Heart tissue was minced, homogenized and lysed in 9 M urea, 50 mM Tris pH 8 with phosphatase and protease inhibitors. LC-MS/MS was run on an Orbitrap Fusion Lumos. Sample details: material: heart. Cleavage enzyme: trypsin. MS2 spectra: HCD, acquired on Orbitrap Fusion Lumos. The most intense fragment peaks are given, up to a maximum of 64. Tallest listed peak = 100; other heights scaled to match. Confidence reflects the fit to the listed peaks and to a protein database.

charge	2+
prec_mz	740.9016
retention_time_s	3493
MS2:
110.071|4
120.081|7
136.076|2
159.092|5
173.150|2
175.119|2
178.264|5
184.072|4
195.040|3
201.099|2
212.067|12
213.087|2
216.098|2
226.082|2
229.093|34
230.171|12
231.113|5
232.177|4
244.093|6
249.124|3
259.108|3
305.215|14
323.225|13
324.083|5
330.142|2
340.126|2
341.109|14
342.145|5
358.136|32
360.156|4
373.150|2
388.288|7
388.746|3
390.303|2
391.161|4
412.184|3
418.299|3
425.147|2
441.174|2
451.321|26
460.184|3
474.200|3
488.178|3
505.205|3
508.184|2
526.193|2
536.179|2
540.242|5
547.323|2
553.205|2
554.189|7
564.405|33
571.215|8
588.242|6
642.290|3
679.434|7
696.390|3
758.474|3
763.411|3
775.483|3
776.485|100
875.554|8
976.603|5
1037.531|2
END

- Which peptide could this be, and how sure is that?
  NNEFTVPDLK[TMTpro]
Conf.: confident

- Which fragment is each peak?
  immonium F (120.081), a2 (201.099), b2-NH3 (212.067), int. PD (213.087), int. NE-CO (216.098), int. NE-H2O (226.082), b2 (229.093), int. FT-H2O (231.113), int. NE (244.093), int. FT (249.124), cleaved tag (305.215), a3 (330.142), b3-H2O (340.126), b3-NH3 (341.109), b3 (358.136), int. NEF-H2O (373.150), int. NEF (391.161), y1 (451.321), b4-NH3 (488.178), b4 (505.205), y2 (564.405), b5-H2O (588.242), y3 (679.434), y4-H2O (758.474), y4 (776.485), y5 (875.554), y6 (976.603)

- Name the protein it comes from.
  Titin (Ttn, A2ASS6), residues 31188 to 31197.